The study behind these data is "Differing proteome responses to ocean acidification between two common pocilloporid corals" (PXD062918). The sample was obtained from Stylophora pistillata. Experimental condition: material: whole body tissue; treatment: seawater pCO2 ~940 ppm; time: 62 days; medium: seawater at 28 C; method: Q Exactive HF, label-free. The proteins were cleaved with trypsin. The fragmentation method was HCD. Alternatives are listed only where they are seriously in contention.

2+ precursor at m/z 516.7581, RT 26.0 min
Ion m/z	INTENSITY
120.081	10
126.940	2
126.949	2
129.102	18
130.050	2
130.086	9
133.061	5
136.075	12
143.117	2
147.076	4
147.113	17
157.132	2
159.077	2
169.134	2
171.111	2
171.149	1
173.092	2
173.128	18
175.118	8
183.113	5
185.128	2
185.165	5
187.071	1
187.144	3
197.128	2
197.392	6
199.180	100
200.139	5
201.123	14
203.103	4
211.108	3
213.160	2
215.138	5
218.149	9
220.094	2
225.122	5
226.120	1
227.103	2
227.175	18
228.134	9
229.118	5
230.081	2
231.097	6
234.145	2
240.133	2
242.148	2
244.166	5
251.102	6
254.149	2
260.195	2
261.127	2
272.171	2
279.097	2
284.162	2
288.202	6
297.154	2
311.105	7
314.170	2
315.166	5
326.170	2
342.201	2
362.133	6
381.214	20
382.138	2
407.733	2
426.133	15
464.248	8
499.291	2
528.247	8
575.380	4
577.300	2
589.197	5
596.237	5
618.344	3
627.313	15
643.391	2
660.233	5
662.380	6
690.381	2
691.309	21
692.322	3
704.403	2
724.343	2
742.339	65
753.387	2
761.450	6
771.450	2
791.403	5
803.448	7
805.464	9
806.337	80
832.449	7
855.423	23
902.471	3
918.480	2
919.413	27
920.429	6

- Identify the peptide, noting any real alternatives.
  LLDYM(ox)YAK (very strong, 99%)

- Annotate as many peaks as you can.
  129.10 → y_1-H2O+
130.09 → y_1-NH3+
136.08 → Y immonium
147.11 → y_1+
199.18 → a_2+
200.14 → y_2-H2O+
201.12 → y_2-NH3+
218.15 → y_2+
227.18 → b_2+
229.12 → internal-LD
251.10 → internal-DY-CO
279.10 → internal-DY
311.11 → internal-YM(ox)
342.20 → b_3+
381.21 → y_3+
426.13 → internal-DYM(ox)
464.25 → y_4-CH4SO+
528.25 → y_4+
589.20 → internal-DYM(ox)Y
627.31 → y_5-CH4SO+
691.31 → y_5+
742.34 → y_6-CH4SO+
806.34 → y_6+
855.42 → y_7-CH4SO+
919.41 → y_7+